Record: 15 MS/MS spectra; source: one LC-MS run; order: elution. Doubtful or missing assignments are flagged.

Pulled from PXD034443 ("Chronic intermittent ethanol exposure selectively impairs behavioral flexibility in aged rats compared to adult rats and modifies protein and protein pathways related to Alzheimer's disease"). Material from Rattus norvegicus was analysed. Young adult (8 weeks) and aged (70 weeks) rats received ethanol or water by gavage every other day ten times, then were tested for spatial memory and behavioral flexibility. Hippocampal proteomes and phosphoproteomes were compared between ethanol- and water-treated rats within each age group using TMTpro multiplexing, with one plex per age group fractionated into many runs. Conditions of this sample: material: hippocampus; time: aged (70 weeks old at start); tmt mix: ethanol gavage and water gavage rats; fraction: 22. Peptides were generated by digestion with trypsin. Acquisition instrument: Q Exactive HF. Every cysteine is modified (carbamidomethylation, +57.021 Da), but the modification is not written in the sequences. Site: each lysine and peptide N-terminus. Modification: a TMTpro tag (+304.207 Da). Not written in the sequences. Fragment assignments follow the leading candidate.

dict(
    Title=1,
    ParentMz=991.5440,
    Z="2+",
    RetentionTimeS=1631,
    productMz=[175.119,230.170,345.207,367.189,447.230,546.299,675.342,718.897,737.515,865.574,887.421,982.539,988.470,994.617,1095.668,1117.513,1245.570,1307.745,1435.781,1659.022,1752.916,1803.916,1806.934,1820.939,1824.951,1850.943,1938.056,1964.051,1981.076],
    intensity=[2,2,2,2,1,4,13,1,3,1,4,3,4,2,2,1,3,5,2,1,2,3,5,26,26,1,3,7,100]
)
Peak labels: 175.119 -> y1 +R, 447.230 -> y4 +GSQ, 546.299 -> y5 +V, 675.342 -> y6 +E, 887.421 -> y8 +PD, 988.470 -> y9 +T, 1117.513 -> y10 +E, 1245.570 -> y11 +Q, 737.515 -> b1 +K, 865.574 -> b2 +Q, 994.617 -> b3 +E, 1095.668 -> b4 +T, 1307.745 -> b6 +PD, 718.897 -> b7^2 +E, 982.539 -> precursor-H2O^2
Interpretation: KQETPDEVGSQR (near certain)
Molecular formula: C71[13C]14H142N20[15N]4O29
Share of listed intensity explained: 22%
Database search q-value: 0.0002
Taxon: Rattus norvegicus

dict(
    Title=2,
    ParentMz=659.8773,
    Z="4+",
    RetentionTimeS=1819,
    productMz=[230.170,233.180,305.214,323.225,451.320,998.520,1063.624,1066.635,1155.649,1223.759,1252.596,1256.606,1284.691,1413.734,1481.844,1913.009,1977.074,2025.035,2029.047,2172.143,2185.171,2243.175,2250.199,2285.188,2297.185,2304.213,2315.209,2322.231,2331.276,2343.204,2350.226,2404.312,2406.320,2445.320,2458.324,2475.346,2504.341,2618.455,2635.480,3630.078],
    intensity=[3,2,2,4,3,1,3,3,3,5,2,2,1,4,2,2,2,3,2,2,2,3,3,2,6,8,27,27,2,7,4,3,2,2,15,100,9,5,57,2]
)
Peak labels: 451.320 -> y1 +K, 1223.759 -> y5, 1481.844 -> y7 +EE, 1155.649 -> b5, 1284.691 -> b6 +E, 1413.734 -> b7 +E, 305.214 -> tag ion
Interpretation: ESSKDEEPQKDK (very likely)
Molecular formula: C89[13C]28H194N20[15N]8O38
Share of listed intensity explained: 6%
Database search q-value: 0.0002
Taxon: Rattus norvegicus

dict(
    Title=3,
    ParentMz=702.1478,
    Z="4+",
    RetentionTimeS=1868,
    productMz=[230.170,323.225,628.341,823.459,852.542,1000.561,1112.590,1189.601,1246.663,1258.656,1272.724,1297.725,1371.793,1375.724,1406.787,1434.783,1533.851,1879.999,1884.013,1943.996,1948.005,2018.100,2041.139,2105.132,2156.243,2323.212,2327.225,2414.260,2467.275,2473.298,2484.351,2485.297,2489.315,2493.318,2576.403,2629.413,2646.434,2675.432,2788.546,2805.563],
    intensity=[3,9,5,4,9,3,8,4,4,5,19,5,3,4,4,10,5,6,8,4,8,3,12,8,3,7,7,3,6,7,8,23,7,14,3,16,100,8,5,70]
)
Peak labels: 628.341 -> y6, 1272.724 -> y9 +PKD, 1371.793 -> y10 +V, 2156.243 -> y14, 1297.725 -> b6, 1434.783 -> b7 +H, 1533.851 -> b8 +V, 1406.787 -> a7, 2805.563 -> precursor
Interpretation: ETDKTNHVPKDEAGVPR (very likely)
Molecular formula: C103[13C]21H204N28[15N]6O38
Share of listed intensity explained: 28%
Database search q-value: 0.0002

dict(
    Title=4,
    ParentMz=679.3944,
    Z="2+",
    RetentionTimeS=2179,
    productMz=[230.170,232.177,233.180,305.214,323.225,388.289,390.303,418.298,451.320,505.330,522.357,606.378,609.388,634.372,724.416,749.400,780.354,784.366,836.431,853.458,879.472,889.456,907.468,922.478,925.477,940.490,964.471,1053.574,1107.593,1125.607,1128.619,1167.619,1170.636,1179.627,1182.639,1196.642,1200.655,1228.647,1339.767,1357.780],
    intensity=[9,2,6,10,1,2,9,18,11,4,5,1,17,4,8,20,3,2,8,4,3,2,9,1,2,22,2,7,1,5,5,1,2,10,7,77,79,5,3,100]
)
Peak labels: 451.320 -> y1 +K, 522.357 -> y2 +A, 609.388 -> y3 +S, 724.416 -> y4 +D, 853.458 -> y5 +E, 940.490 -> y6 +S, 418.298 -> b1 +I, 505.330 -> b2 +S, 634.372 -> b3 +E, 749.400 -> b4 +D, 836.431 -> b5 +S, 907.468 -> b6 +A, 922.478 -> y6-H2O, 889.456 -> b6-H2O, 390.303 -> a1, 606.378 -> a3, 879.472 -> a6, 1357.780 -> precursor, 305.214 -> tag ion
Interpretation: ISEDSAK (likely) / LSEDSAK (long shot)
The I/L forms fit the peaks equally well.

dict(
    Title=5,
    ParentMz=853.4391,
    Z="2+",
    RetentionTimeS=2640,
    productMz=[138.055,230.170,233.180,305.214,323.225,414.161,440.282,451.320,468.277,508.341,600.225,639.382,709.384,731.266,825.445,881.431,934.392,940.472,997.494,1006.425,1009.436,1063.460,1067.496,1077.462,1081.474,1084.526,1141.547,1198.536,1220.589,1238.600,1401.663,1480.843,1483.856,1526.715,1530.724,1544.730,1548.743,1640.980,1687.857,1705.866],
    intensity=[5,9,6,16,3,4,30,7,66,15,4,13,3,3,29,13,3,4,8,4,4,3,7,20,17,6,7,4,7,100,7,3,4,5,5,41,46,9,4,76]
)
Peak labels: 451.320 -> y1 +K, 508.341 -> y2 +G, 639.382 -> y3 +M, 825.445 -> y5 +GE, 940.472 -> y6 +D, 997.494 -> y7 +G, 1084.526 -> y8 +S, 1141.547 -> y9 +G, 1238.600 -> y10 +P, 468.277 -> b1 +Y, 709.384 -> b4 +PGS, 881.431 -> b6 +GD, 1067.496 -> b8 +GE, 1198.536 -> b9 +M, 1220.589 -> y10-H2O, 440.282 -> a1, 1705.866 -> precursor, 414.161 -> PGSGD internal, 305.214 -> tag ion
Interpretation: YPGSGDGEMGK (near certain)
Molecular formula: C61[13C]14H118N14[15N]4O24S
Share of listed intensity explained: 67%
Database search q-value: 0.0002
Taxon: Rattus norvegicus

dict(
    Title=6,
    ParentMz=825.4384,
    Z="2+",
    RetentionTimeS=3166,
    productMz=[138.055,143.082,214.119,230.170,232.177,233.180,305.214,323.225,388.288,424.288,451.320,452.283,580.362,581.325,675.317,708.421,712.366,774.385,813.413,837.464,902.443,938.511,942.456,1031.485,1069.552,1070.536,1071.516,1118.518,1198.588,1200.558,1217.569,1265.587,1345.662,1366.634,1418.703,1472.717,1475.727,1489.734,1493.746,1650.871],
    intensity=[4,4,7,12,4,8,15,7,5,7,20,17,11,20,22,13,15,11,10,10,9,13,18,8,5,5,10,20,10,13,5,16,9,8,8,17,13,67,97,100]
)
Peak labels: 451.320 -> y1 +K, 580.362 -> y2 +E, 708.421 -> y3 +Q, 837.464 -> y4 +E, 938.511 -> y5 +T, 1069.552 -> y6 +M, 1198.588 -> y7 +E, 452.283 -> b1 +F, 581.325 -> b2 +E, 712.366 -> b3 +M, 813.413 -> b4 +T, 942.456 -> b5 +E, 424.288 -> a1, 305.214 -> tag ion
Interpretation: FEMTEQEK (near certain)
Molecular formula: C60[13C]14H118N12[15N]4O23S
Share of listed intensity explained: 27%
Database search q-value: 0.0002
Taxon: Rattus norvegicus

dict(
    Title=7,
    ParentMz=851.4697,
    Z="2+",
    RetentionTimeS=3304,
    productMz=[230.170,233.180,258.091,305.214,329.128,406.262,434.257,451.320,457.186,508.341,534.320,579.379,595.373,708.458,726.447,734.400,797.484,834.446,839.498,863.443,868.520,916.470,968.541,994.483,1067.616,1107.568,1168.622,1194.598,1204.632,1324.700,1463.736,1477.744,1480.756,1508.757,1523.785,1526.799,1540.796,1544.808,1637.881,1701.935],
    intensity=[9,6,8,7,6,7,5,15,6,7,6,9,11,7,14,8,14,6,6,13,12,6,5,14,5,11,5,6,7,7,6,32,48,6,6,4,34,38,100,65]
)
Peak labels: 451.320 -> y1 +K, 508.341 -> y2 +G, 595.373 -> y3 +S, 708.458 -> y4 +L, 839.498 -> y5 +M, 968.541 -> y6 +E, 1168.622 -> y8 +AE, 406.262 -> b1 +T, 534.320 -> b2 +Q, 734.400 -> b4 +AE, 863.443 -> b5 +E, 994.483 -> b6 +M, 1107.568 -> b7 +L, 1194.598 -> b8 +S, 1701.935 -> precursor, 305.214 -> tag ion
Interpretation: TQAEEMLSGK (near certain)
Molecular formula: C60[13C]14H126N14[15N]4O24S
Share of listed intensity explained: 33%
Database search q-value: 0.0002
Taxon: Rattus norvegicus

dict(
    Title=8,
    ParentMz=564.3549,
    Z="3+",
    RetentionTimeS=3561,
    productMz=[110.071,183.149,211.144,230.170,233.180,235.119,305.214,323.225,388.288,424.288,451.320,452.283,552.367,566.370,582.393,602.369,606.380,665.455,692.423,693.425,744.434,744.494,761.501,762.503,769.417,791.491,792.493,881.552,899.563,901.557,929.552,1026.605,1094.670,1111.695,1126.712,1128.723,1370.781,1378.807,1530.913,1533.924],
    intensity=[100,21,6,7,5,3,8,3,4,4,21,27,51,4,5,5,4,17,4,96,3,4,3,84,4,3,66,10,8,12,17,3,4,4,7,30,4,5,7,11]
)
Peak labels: 451.320 -> y1 +K, 552.367 -> y2 +T, 665.455 -> y3 +I, 762.503 -> y4 +P, 899.563 -> y5 +H, 452.283 -> b1 +F, 693.425 -> b3 +IQ, 792.493 -> b4 +V, 929.552 -> b5 +H, 1026.605 -> b6 +P, 744.494 -> y4-H2O, 881.552 -> y5-H2O, 424.288 -> a1, 901.557 -> a5, 183.149 -> PI-CO internal, 211.144 -> PI internal, 235.119 -> HP internal, 110.071 -> imm(H), 305.214 -> tag ion
Interpretation: FIQVHPITK (near certain)
Molecular formula: C68[13C]14H133N15[15N]4O18
Share of listed intensity explained: 82%
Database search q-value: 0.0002
Taxon: Rattus norvegicus

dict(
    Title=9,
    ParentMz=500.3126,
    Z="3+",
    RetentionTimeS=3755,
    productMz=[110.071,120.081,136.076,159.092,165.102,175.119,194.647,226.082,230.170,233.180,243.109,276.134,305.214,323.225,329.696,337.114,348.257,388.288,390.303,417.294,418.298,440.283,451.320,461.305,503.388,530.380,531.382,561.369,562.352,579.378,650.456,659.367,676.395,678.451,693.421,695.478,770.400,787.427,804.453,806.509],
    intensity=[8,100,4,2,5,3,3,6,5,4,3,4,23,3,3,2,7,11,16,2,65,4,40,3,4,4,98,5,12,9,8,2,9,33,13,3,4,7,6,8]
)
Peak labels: 451.320 -> y1 +K, 579.378 -> y2 +Q, 693.421 -> y3 +N, 418.298 -> b1 +I, 531.382 -> b2 +L, 678.451 -> b3 +F, 806.509 -> b4 +Q, 561.369 -> y2-H2O, 562.352 -> y2-NH3, 676.395 -> y3-NH3, 804.453 -> y4-NH3, 390.303 -> a1, 503.388 -> a2, 650.456 -> a3, 243.109 -> QN internal, 276.134 -> FQ internal, 120.081 -> imm(F), 305.214 -> tag ion
Interpretation: ILFQNQK (near certain)
Molecular formula: C57[13C]14H117N13[15N]4O17
Share of listed intensity explained: 83%
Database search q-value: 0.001

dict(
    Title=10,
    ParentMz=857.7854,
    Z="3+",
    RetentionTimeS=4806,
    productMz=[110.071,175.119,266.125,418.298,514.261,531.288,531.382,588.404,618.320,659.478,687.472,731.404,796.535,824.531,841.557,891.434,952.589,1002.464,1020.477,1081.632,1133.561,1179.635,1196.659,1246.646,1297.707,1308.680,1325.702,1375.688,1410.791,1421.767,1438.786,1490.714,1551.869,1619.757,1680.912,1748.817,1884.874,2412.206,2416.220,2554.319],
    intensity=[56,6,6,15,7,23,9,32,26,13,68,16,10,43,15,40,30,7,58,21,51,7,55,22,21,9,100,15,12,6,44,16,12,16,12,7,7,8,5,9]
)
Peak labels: 175.119 -> y1 +R, 531.288 -> y5, 618.320 -> y6 +S, 731.404 -> y7 +L, 891.434 -> y8 +C, 1020.477 -> y9 +E, 1133.561 -> y10 +L, 1246.646 -> y11 +L, 1375.688 -> y12 +E, 1490.714 -> y13 +D, 1619.757 -> y14 +E, 1884.874 -> y16 +HQ, 418.298 -> b1 +I, 531.382 -> b2 +I, 588.404 -> b3 +G, 687.472 -> b4 +V, 824.531 -> b5 +H, 952.589 -> b6 +Q, 1081.632 -> b7 +E, 1196.659 -> b8 +D, 1325.702 -> b9 +E, 1438.786 -> b10 +L, 1551.869 -> b11 +L, 1680.912 -> b12 +E, 514.261 -> y5-NH3, 1002.464 -> y9-H2O, 1179.635 -> b8-NH3, 1308.680 -> b9-NH3, 1421.767 -> b10-NH3, 659.478 -> a4, 796.535 -> a5, 1297.707 -> a9, 1410.791 -> a10, 266.125 -> HQ internal, 110.071 -> imm(H)
Interpretation: IIGVHQEDELLECLSPATSR (near certain)
Molecular formula: C104[13C]7H184N28[15N]2O37S
Share of listed intensity explained: 95%
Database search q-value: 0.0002
Taxon: Rattus norvegicus

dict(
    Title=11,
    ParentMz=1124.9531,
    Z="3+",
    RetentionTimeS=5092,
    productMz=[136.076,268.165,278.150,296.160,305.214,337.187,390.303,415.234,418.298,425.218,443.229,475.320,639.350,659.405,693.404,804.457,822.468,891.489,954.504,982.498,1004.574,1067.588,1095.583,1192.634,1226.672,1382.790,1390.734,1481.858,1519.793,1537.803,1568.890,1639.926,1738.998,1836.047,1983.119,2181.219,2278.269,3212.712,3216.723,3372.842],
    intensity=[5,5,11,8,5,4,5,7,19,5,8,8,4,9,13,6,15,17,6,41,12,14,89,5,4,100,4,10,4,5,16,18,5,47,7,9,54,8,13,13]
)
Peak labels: 693.404 -> y7, 1382.790 -> y10 +PCK, 1481.858 -> y11 +V, 1568.890 -> y12 +S, 1639.926 -> y13 +A, 1738.998 -> y14 +V, 1836.047 -> y15 +P, 1983.119 -> y16 +F, 2181.219 -> y18 +PT, 2278.269 -> y19 +P, 418.298 -> b1 +I, 475.320 -> b2 +G, 659.405 -> b4 +PS, 822.468 -> b5 +Y, 982.498 -> b6 +C, 1095.583 -> b7 +L, 1192.634 -> b8 +P, 1390.734 -> b10 +PT, 1537.803 -> b11 +F, 804.457 -> b5-H2O, 1519.793 -> b11-H2O, 390.303 -> a1, 954.504 -> a6, 1067.588 -> a7, 3372.842 -> precursor, 268.165 -> PVA internal, 278.150 -> PPT-H2O internal, 296.160 -> PPT internal, 415.234 -> FPVA internal, 443.229 -> PPTF internal, 639.350 -> PPTFPV internal, 136.076 -> imm(Y), 305.214 -> tag ion
Interpretation: IGPSYCLPPTFPVASVPCKPGGPIPR (near certain)
Molecular formula: C143[13C]14H248N34[15N]4O39S2
Share of listed intensity explained: 90%
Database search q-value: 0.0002
Taxon: Rattus norvegicus

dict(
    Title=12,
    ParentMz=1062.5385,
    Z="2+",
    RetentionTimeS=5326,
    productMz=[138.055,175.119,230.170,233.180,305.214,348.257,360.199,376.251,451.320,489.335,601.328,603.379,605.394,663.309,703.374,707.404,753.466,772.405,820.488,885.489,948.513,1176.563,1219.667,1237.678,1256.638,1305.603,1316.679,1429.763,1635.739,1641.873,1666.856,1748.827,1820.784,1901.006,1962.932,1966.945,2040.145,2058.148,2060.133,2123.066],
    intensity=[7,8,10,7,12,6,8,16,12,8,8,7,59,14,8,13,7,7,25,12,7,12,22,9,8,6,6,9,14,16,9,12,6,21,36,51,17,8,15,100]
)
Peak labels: 175.119 -> y1 +R, 360.199 -> y3 +QG, 703.374 -> y6 +TIE, 1176.563 -> y10, 1305.603 -> y11 +E, 1635.739 -> y14 +GCL, 1748.827 -> y15 +L, 376.251 -> b1 +A, 489.335 -> b2 +L, 948.513 -> b6, 348.257 -> a1, 305.214 -> tag ion
Interpretation: ALGCLEASWETIEQGR (very likely)
Molecular formula: C85[13C]7H147N23[15N]2O30S
Share of listed intensity explained: 18%
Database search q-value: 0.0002

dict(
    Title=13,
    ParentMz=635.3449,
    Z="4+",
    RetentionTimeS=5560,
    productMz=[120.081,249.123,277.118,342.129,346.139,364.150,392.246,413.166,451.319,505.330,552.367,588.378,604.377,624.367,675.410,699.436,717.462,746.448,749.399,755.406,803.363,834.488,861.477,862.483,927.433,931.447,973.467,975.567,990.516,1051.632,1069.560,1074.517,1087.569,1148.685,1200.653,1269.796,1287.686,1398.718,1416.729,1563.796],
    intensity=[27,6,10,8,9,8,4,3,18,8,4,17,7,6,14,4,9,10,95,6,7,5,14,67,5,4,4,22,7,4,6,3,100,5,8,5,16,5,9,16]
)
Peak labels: 451.319 -> y1 +K, 588.378 -> y2 +H, 675.410 -> y3 +S, 746.448 -> y4 +A, 861.477 -> y5 +D, 990.516 -> y6 +E, 1087.569 -> y7 +P, 1200.653 -> y8 +L, 1287.686 -> y9 +S, 1416.729 -> y10 +E, 1563.796 -> y11 +F, 392.246 -> b1 +S, 505.330 -> b2 +L, 749.399 -> b4 +ED, 862.483 -> b5 +L, 975.567 -> b6 +I, 1069.560 -> y7-H2O, 1398.718 -> y10-H2O, 834.488 -> a5, 249.123 -> FE-CO internal, 277.118 -> FE internal, 342.129 -> PED internal, 346.139 -> FES-H2O internal, 364.150 -> FES internal, 413.166 -> PEDA internal, 120.081 -> imm(F)
Interpretation: SLEDLIFESLPEDASHK (near certain)
Molecular formula: C101[13C]14H182N22[15N]4O37
Share of listed intensity explained: 88%
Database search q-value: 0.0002
Taxon: Rattus norvegicus

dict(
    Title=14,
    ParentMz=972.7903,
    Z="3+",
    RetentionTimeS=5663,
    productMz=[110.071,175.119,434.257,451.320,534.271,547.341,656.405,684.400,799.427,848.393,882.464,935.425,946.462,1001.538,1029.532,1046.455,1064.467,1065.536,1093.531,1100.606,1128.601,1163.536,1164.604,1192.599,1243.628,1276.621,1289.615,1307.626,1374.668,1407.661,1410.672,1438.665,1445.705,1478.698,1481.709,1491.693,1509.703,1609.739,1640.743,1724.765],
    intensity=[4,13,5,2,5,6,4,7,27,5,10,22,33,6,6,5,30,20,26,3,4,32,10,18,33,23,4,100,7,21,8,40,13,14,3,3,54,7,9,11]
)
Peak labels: 175.119 -> y1 +R, 534.271 -> y4 +MID, 848.393 -> y7 +QGE, 935.425 -> y8 +S, 1064.467 -> y9 +E, 1163.536 -> y10 +V, 1276.621 -> y11 +L, 1407.661 -> y12 +M, 1478.698 -> y13 +A, 1609.739 -> y14 +M, 1724.765 -> y15 +D, 434.257 -> b1 +E, 547.341 -> b2 +L, 684.400 -> b3 +H, 799.427 -> b4 +D, 946.462 -> b5 +M[Oxidation], 1093.531 -> b6 +F, 1192.599 -> b7 +V, 1307.626 -> b8 +D, 1438.665 -> b9 +M, 1509.703 -> b10 +A, 1640.743 -> b11 +M, 1046.455 -> y9-H2O, 882.464 -> b5-CH4SO, 1029.532 -> b6-CH4SO, 1128.601 -> b7-CH4SO, 1243.628 -> b8-CH4SO, 1289.615 -> b8-H2O, 1374.668 -> b9-CH4SO, 1445.705 -> b10-CH4SO, 1491.693 -> b10-H2O, 656.405 -> a3, 1065.536 -> a6, 1164.604 -> a7, 1410.672 -> a9, 1481.709 -> a10, 110.071 -> imm(H)
Interpretation: ELHDM[Oxidation]FVDMAMLVESQGEMIDR (near certain)
Molecular formula: C117[13C]7H199N29[15N]2O41S4
Share of listed intensity explained: 98%
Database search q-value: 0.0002
Taxon: Rattus norvegicus

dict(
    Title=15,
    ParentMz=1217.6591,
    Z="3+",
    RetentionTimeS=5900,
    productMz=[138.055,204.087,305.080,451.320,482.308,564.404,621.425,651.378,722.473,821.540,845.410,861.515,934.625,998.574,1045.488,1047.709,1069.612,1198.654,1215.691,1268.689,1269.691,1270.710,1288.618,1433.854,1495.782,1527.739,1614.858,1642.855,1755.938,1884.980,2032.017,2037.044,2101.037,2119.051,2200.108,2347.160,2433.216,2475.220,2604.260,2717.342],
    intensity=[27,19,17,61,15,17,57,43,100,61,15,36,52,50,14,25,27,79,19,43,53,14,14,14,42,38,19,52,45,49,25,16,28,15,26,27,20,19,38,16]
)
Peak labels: 451.320 -> y1 +K, 564.404 -> y2 +I, 621.425 -> y3 +G, 722.473 -> y4 +T, 821.540 -> y5 +V, 934.625 -> y6 +L, 1047.709 -> y7 +I, 1433.854 -> y10 +EQE, 651.378 -> b3 +QFA, 861.515 -> b5 +PI, 998.574 -> b6 +H, 1069.612 -> b7 +A, 1198.654 -> b8 +E, 1269.691 -> b9 +A, 1495.782 -> b11 +PE, 1642.855 -> b12 +F, 1755.938 -> b13 +I, 1884.980 -> b14 +E, 2032.017 -> b15 +M[Oxidation], 2119.051 -> b16 +S, 2347.160 -> b18 +VE, 2475.220 -> b19 +Q, 2604.260 -> b20 +E, 2717.342 -> b21 +I, 2101.037 -> b16-H2O, 2200.108 -> b17-H2O, 1614.858 -> a12
Interpretation: QFAPIHAEAPEFIEM[Oxidation]SVEQEILVTGIK (near certain)
Molecular formula: C154[13C]14H266N34[15N]4O49S
Share of listed intensity explained: 80%
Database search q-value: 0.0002